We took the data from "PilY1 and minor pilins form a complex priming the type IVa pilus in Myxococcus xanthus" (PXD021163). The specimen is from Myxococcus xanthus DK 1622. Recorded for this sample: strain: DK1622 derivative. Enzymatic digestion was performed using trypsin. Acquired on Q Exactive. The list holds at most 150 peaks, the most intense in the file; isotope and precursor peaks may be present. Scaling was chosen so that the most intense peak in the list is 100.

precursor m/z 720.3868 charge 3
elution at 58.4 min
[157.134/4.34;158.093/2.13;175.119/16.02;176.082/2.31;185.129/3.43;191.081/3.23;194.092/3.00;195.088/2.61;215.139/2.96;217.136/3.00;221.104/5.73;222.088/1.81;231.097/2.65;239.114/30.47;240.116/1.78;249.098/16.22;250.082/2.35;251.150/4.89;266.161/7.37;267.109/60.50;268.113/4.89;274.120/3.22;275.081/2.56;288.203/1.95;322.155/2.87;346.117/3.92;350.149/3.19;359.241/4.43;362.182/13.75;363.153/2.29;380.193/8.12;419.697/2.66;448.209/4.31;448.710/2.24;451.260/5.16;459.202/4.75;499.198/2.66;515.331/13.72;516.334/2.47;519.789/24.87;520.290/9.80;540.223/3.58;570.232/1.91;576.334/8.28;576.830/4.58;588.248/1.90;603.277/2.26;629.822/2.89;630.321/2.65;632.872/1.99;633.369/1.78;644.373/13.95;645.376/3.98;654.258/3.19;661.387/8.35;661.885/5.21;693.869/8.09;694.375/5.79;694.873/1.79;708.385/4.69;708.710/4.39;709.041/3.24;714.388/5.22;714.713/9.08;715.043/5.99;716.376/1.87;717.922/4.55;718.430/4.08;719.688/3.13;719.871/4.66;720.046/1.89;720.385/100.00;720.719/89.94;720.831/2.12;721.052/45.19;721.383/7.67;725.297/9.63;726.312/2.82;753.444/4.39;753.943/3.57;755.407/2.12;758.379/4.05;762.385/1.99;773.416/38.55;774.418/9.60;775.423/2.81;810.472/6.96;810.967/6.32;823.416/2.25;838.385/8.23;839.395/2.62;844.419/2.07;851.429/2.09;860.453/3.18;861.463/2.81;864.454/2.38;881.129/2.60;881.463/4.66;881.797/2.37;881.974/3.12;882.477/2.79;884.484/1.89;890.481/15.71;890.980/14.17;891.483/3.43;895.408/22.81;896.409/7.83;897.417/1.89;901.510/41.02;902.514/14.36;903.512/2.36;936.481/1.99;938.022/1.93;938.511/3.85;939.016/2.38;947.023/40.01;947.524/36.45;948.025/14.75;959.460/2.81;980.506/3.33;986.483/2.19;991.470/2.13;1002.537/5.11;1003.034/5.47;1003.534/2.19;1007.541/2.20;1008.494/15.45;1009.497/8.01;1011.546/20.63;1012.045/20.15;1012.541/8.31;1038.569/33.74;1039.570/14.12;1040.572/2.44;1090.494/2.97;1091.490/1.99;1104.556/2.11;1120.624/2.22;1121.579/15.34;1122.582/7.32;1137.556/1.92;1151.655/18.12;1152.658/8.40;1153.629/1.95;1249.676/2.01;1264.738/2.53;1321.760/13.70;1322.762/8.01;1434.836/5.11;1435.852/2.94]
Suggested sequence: HELC[+57.0215]NALGILHKEEGVALR, very strong, 99%
PTMs: carbamidomethylation on C4 | Elemental formula: C93H155N29O28S | Monoisotopic mass: 2158.1317 Da | Protein's organism: Myxococcus xanthus | Neutral mass: 2158.139 Da
Peak assignments: 157.134 internal AL-28, 158.093 y1-17, 175.119 y1, 185.129 internal AL, 239.114 a2, 240.116 a2+i, 249.098 b2-18, 251.150 internal LH, 266.161 internal HK, 267.109 b2, 268.113 b2+i, 274.120 internal LC[+57.0215], 275.081 internal C[+57.0215]N, 288.203 y2, 346.117 internal C[+57.0215]NA, 359.241 y3, 362.182 b3-18, 363.153 b6^2, 380.193 b3, 419.697 b7^2, 448.209 b8^2, 448.710 b8^2+i, 451.260 y8^2, 459.202 internal LC[+57.0215]NA, 515.331 y5, 516.334 y5+i, 519.789 y9^2, 520.290 y9^2+i, 540.223 b4, 576.334 y10^2, 629.822 b11^2, 630.321 b11^2+i, 632.872 y11^2, 633.369 y11^2+i, 644.373 y6, 645.376 y6+i, 661.387 y12^2, 661.885 y12^2+i, 693.869 b12^2, 694.375 b12^2+i, 694.873 b12^2+2i, 714.388 p-18^3, 714.713 p-17^3, 715.043 p-17^3+i, 717.922 y13^2, 718.430 y13^2+i, 720.385 p^3, 720.719 p^3+i, 721.052 p^3+2i, 721.383 p^3+3i, 725.297 b6, 753.444 y14^2, 753.943 y14^2+i, 755.407 y7-18, 773.416 y7, 774.418 y7+i, 775.423 y7+2i, 810.472 y15^2, 810.967 y15^2+i, 838.385 b7, 839.395 b7+i, 851.429 b15^2, 884.484 y8-17, 890.481 y16^2, 890.980 y16^2+i, 891.483 y16^2+2i, 895.408 b8, 896.409 b8+i, 897.417 b8+2i, 901.510 y8, 902.514 y8+i, 903.512 y8+2i, 936.481 b17^2, 938.022 y17-18^2, 938.511 y17-17^2, 939.016 y17-17^2+i, 947.023 y17^2, 947.524 y17^2+i, 948.025 y17^2+2i, 991.470 b9-17, 1002.537 y18-18^2, 1003.034 y18-18^2+i, 1003.534 y18-18^2+2i, 1008.494 b9, 1009.497 b9+i, 1011.546 y18^2, 1012.045 y18^2+i, 1012.541 y18^2+2i, 1038.569 y9, 1039.570 y9+i, 1040.572 y9+2i, 1104.556 b10-17, 1121.579 b10, 1122.582 b10+i, 1151.655 y10, 1152.658 y10+i, 1264.738 y11, 1321.760 y12, 1322.762 y12+i, 1434.836 y13